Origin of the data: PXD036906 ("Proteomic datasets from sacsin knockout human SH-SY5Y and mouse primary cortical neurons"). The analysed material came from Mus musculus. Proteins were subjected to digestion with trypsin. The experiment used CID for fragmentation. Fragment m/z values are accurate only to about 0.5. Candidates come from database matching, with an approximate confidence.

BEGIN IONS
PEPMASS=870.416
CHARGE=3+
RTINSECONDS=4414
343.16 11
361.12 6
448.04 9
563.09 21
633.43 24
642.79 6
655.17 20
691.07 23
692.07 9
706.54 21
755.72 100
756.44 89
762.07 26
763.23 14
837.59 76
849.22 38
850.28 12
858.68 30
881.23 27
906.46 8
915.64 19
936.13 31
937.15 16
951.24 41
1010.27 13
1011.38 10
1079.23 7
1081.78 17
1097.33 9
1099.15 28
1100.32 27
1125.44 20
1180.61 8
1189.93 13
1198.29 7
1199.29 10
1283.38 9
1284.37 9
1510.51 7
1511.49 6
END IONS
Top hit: [TMT6plex]-LPTNPEESWQVYSSAQDSEGR
How sure: 99%
Next best: none
Elemental formula: C109[13C]4H170N29[15N]O41; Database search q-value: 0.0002; From protein: Noelin (Olfm1, O88998); Location: 52-72; Protein's organism: Mus musculus; Neutral mass: 2608.226 Da; Specificity: one end was not made by the enzyme
What each peak is:
b11(2+): 755.72
y13(2+): 756.44
b12(2+): 837.59
b15-H2O(2+): 951.24
y8: 849.22
y9: 936.13
y10: 1099.15
b6: 881.23
y7: 762.07
y6: 691.07
b10(2+): 706.54
y5: 563.09
b4: 655.17
b17(2+): 1081.78
y9 iso1: 937.15
y7 iso1: 763.23
b7: 1010.27
b19(2+): 1189.93
y8 iso1: 850.28
b1: 343.16
b7 iso1: 1011.38
b8: 1097.33
y4: 448.04
b9: 1283.38
b9 iso1: 1284.37
y6 iso1: 692.07
b19-H2O(2+): 1180.61
b11: 1510.51
y11: 1198.29
b8-H2O: 1079.23
b11 iso1: 1511.49
y3: 361.12